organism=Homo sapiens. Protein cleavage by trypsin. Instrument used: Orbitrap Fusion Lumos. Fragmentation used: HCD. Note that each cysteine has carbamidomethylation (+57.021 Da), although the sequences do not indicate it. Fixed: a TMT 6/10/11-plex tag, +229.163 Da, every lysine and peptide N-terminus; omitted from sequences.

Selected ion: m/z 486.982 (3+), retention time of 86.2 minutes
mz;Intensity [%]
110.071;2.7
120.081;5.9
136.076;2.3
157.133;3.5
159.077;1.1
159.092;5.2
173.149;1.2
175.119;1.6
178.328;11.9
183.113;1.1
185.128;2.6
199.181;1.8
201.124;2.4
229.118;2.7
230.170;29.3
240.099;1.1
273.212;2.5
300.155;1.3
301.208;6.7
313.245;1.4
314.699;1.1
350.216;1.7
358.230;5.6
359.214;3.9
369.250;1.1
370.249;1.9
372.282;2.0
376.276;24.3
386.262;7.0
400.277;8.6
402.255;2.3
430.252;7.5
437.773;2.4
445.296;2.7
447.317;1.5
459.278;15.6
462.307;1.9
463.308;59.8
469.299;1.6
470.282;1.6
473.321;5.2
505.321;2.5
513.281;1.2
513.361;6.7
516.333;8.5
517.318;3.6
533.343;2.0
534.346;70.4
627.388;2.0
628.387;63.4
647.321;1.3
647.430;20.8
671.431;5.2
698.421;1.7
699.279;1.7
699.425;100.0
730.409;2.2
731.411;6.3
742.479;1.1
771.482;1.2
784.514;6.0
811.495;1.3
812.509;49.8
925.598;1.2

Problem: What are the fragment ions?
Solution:
mz,ion
157.133,internal-AL-CO
159.077,internal-AS
185.128,internal-AL
201.124,internal-LD-CO
229.118,internal-LD
230.170,whole tag
273.212,a1
300.155,internal-LDA
301.208,b1
369.250,internal-ALLA
372.282,a2
376.276,y1
400.277,b2
445.296,y2-H2O
463.308,y2
513.361,b3
516.333,y3-H2O
517.318,y3-NH3
534.346,y3
628.387,b4
647.430,y4
671.431,a5
699.425,b5
784.514,a6
812.509,b6
925.598,b7

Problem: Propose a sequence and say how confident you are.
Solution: AVLDALLASK
Confidence in the match: 0.99

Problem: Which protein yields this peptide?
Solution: Microtubule-associated protein 1S (MAP1S, Q66K74), residues 991 to 1000.

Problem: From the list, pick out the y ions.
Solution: y1, y2, y3 and y4.

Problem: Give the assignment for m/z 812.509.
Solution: The ion at m/z 812.509 is b6, corresponding to the first 6 residues (AVLDAL), charge 1+.